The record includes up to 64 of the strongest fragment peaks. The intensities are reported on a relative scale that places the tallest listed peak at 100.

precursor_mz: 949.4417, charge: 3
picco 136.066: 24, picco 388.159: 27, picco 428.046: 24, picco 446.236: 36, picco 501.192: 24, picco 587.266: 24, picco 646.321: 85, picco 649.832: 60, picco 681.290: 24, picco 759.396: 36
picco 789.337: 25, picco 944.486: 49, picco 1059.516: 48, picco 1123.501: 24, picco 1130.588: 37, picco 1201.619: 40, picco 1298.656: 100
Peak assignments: 446.24: y4, 646.32: y6 +AE, 759.40: y7 +I, 944.49: y9 +NA, 1059.52: y10 +D, 1298.66: y13 +PAA, 649.83: y13++
Rank 1: DALNSGSAGTEDEVTTPAADNAIAEAAER
ID confidence: about even
Next best: none close
Precursor neutral mass: 2845.303 Da

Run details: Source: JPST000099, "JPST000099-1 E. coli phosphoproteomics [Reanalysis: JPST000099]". The biological material was derived from Escherichia coli. Experimental condition: extract: phosphopeptide enrichment. The digestion used trypsin. These spectra were measured on TripleTOF 5600.